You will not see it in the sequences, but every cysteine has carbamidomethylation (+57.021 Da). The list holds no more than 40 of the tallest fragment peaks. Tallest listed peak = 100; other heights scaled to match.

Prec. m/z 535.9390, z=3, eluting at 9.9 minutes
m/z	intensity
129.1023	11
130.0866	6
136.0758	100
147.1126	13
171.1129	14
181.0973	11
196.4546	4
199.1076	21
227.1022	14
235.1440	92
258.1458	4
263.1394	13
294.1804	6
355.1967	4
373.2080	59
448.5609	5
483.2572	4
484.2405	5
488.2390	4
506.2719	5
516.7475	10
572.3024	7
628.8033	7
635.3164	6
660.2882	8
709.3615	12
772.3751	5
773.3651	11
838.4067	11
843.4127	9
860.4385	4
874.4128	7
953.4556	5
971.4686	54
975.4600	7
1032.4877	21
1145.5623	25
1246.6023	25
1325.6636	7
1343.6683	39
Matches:
* VYPTIGHEHAQPEK, near certain, 99%
Mods: none
Chemical formula: C72H108N20O22
Calculated mass: 1604.7947 Da
Precursor error: +0.3 ppm
Intensity explained: 82%
Cleavages seen: 10 of 13
Protein's organism: Sordaria macrospora
Precursor neutral mass: 1604.795 Da
Order not shown by the fragments: V1-Y2, A10-Q11, P12-E13
Ions assigned:
- y1, 147.1126
- y3, 373.2080
- y5, 572.3024
- y6, 709.3615
- y7, 838.4067
- y8, 975.4600
- y8^2, 488.2390
- y9, 1032.4877
- y9^2, 516.7475
- y10, 1145.5623
- y11, 1246.6023
- y12, 1343.6683
- y12^3, 448.5609
- b2, 263.1394
- y1-H2O, 129.1023
- y1-NH3, 130.0866
- y2-H2O, 258.1458
- y3-H2O, 355.1967
- y4-H2O, 483.2572
- y4-NH3, 484.2405
- y12-H2O, 1325.6636
- a2, 235.1440
- internal IG, 171.1129
- internal PT-H2O, 181.0973
- internal PT, 199.1076
- internal PE, 227.1022
- internal PTIGH, 506.2719
- internal PTIGHE, 635.3164
- Imm-Y, 136.0758

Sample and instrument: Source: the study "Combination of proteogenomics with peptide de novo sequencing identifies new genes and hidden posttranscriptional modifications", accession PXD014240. Species: Sordaria macrospora. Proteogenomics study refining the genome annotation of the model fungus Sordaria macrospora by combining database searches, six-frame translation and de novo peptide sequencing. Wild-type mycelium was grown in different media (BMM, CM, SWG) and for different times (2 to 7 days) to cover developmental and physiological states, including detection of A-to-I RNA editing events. The sample: strain: R19027 (wild type); genotype: wild type; genome: PRJNA391581; material: mycelium; time: 7 days; medium: BMM liquid medium; method: trypsin digestion, pH 8. The protein sample was treated with trypsin for digestion.